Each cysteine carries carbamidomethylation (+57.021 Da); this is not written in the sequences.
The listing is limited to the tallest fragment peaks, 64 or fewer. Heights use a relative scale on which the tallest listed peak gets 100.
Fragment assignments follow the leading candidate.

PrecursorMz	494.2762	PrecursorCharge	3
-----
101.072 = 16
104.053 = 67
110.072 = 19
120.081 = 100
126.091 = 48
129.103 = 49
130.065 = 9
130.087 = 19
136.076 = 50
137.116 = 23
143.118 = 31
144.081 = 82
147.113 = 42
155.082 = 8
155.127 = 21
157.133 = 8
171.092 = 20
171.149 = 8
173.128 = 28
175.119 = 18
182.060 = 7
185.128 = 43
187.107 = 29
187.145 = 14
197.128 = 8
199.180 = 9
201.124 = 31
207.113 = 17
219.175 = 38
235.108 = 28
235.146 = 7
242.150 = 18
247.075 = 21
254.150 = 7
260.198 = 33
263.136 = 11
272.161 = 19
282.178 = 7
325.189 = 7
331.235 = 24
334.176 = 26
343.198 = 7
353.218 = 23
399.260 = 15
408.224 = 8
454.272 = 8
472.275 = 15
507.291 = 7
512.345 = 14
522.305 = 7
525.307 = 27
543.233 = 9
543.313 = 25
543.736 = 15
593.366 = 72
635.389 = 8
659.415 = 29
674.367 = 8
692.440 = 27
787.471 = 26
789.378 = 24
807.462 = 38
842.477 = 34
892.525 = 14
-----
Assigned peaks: [(104.053, "imm(M)"), (129.103, "y1-H2O"), (130.087, "y1-NH3"), (136.076, "imm(Y)"), (143.118, "a1"), (147.113, "y1"), (254.150, "b2-H2O"), (260.198, "y2"), (272.161, "b2"), (331.235, "y3"), (334.176, "internal-VYA"), (353.218, "b3-H2O"), (454.272, "b4-H2O"), (472.275, "b4"), (525.307, "b5-H2O"), (543.313, "b5"), (593.366, "y5"), (692.440, "y6"), (789.378, "b7"), (807.462, "y7")]
Suggested sequence: [+42.0106]-KTVTAMDVVYALK (99%)
Chemical formula: C67H113N15O20S
Calculated mass: 1479.8007 Da
Error: +4.1 ppm
Source protein: Histone H4 (H4C1, P62805)
Taxon: Homo sapiens
Precursor neutral mass: 1479.807 Da

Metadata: This one is from Homo sapiens. Recorded for this sample: material: formalin-fixed paraffin-embedded tumor tissue; clinical group: diffuse large B-cell lymphoma; mixed: patient tumor and super-SILAC cell line standard; extract: tryptic peptides, strong anion exchange fractionation. Digestion protease: trypsin. Note that fragmentation was by HCD.